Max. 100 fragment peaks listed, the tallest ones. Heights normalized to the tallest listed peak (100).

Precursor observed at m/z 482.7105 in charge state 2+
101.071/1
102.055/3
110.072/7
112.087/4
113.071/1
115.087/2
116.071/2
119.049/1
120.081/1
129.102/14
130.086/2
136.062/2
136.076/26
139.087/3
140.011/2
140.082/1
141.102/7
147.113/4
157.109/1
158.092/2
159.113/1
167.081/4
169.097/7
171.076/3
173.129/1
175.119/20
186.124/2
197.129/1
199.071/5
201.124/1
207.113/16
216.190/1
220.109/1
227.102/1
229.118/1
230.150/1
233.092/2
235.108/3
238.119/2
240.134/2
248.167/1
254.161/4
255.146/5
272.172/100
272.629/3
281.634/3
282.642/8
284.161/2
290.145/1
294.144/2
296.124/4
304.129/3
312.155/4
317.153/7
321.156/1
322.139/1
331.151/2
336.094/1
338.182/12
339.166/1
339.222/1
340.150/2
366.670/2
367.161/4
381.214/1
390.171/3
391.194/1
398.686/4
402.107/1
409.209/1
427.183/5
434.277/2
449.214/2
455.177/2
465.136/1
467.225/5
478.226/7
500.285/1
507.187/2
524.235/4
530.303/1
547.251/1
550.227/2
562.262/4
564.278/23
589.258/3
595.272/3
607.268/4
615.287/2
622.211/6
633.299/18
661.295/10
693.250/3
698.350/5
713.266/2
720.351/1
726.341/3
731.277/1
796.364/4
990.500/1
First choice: EDS(+79.97)IPAPR 90% / APS(+79.97)EIDPR 5%
Modified residues: phosphorylation on S3 | Calculated monoisotopic mass: 963.4063 Da | Precursor mass error: +0.2 ppm | Bonds covered: 4 of 7 | Species: Homo sapiens | Measured neutral mass: 963.406 Da
Labelled peaks, taking the likeliest candidate: 102.055 = a(1) | 112.087 = imm. R-NH3 | 157.109 = y(1)-H2O | 158.092 = y(1)-NH3 | 175.119 = y(1) | 254.161 = y(2)-H2O | 255.146 = y(2)-NH3 | 272.172 = y(2) | 427.183 = b(4)-H3PO4 | 524.235 = b(5)-H3PO4 | 595.272 = b(6)-H3PO4 | 622.211 = b(5) | 693.250 = b(6) | 720.351 = y(6)

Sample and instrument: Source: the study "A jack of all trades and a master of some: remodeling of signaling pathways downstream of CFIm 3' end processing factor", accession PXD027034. The biological material was derived from Homo sapiens. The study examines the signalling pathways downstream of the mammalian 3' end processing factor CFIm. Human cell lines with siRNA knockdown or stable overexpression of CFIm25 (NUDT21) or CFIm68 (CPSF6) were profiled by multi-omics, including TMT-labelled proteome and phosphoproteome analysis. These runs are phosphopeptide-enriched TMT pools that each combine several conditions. The sample: material: cultured cells (cell line). Instrument for these spectra: Q Exactive HF.